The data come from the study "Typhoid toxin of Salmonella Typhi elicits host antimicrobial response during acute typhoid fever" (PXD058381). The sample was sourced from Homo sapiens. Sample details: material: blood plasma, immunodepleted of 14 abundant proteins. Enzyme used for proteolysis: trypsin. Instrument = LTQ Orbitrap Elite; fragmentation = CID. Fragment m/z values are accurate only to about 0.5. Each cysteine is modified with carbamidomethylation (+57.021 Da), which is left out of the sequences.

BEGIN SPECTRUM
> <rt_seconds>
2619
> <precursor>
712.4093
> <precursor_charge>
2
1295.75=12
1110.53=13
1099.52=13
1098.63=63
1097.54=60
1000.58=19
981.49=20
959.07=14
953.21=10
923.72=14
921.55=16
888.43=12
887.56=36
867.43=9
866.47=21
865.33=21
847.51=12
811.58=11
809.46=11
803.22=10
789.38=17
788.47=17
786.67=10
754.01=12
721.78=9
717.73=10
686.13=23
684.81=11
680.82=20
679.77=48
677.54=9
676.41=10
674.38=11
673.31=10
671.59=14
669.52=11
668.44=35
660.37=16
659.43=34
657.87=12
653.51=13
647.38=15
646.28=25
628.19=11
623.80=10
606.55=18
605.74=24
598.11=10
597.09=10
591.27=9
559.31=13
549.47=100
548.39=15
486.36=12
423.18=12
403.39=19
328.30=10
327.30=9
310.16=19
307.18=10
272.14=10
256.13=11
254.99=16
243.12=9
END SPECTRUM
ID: VNLPIVERPVCK (50%); alternatively VNLPLVERPVCK (50%)
The sequence fits with Ile and with Leu.
Precursor neutral mass: 1422.804 Da
Fragment annotation (first sequence): 307.18: y2, 659.43: y5, 788.47: y6, 887.56: y7, 1000.58: y8, 1097.54: y9, 549.47: y9++, 327.30: b3, 921.55: b8, 310.16: b3-NH3, 660.37: y5 isotope, 888.43: y7 isotope